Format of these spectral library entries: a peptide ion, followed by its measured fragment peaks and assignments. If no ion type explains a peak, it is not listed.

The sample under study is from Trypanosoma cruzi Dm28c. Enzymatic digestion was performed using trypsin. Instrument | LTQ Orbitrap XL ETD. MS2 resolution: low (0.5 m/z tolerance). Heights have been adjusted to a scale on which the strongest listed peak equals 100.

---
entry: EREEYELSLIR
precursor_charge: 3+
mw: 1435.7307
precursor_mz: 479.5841
mz: [175.15,244.70,288.23,301.34,345.31,401.33,402.35,415.26,418.77,438.39,447.43,488.36,489.34,518.92,526.30,575.25,601.45,602.41,707.44,730.47,818.42,836.41,837.38]
intensity: [11,7,41,22,7,38,11,17,41,8,13,100,26,21,16,8,51,12,15,10,10,26,9]
ion: ["y1","y4++","y2","y5++","b5-H2O++","y3","y3 iso1","b3","b6++","y7-H2O++","y7++","y4","y4 iso1","b8++","b4-H2O","b9++","y5","y5 iso1","b5","y6","b6-H2O","b6","b6 iso1"]
Posterior probability: 0.99

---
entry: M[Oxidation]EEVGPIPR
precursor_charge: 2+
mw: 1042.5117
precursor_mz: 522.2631
mz: [259.01,272.16,277.05,406.08,407.05,477.13,482.31,483.25,487.12,539.29,540.26,544.25,562.16,638.38,639.37,767.40,768.43,772.30,773.29]
intensity: [13,36,20,44,11,21,35,12,13,100,31,6,8,58,25,30,12,29,10]
ion: ["b2-H2O","y2","b2","b3","b3 iso1","a4","y4","y4 iso1","b4-H2O","y5","y5 iso1","b5-H2O","b5","y6","y6 iso1","y7","y7 iso1","b7","b7 iso1"]
Posterior probability: 0.99

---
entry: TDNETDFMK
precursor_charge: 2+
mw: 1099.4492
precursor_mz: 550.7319
mz: [189.07,216.99,278.15,425.14,426.29,460.25,522.23,641.34,642.30,658.32,752.31,770.38,771.36,866.34,867.38,884.37,885.36,937.32,954.28,999.45]
intensity: [6,26,9,36,8,20,6,78,23,11,7,32,12,9,11,100,32,7,7,9]
ion: ["a2","b2","y2","y3","y3 iso1","b4","y4-H2O","y5","y5 iso1","b6-H2O","y6-H2O","y6","y6 iso1","y7-H2O","y7-NH3","y7","y7 iso1","b8-NH3","b8","y8"]
Posterior probability: 0.99